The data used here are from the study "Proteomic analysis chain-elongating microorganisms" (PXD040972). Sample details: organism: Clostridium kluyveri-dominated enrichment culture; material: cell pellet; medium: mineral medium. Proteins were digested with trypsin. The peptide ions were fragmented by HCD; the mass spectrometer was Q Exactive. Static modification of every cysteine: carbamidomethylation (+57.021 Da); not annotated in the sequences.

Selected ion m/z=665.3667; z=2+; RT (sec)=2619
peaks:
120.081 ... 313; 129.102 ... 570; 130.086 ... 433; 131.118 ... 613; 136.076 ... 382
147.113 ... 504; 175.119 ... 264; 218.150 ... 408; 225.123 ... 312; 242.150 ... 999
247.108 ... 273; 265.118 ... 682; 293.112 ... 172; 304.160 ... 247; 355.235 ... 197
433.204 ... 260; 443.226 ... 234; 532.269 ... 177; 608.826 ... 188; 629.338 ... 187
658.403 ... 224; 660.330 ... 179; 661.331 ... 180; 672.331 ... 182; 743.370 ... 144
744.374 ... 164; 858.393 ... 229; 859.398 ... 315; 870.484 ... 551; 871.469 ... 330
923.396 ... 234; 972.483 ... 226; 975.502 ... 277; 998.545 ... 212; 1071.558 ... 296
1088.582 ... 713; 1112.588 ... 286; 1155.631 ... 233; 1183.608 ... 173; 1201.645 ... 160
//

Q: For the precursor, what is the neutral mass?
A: It comes to 1328.719 Da, via (m/z − 1.00728) × 2.

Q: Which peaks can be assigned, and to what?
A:
b_2+: 242.150
y_9+: 1088.582
y_1-H2O+: 129.102
b_7+: 870.484
y_1+: 147.113
y_1-NH3+: 130.086
y_2+: 218.150
immonium F: 120.081
b_2-NH3+: 225.123
y_9-NH3+: 1071.558
b_9+: 1112.588
y_8+: 975.502
y_4-NH3+: 443.226
b_5+: 658.403
b_8+: 998.545
b_3+: 355.235
y_10++: 608.826
y_6+: 672.331

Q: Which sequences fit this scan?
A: IQLFRPDQNAK (prob. 0.99)

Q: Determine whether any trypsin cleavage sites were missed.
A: No missed cleavages.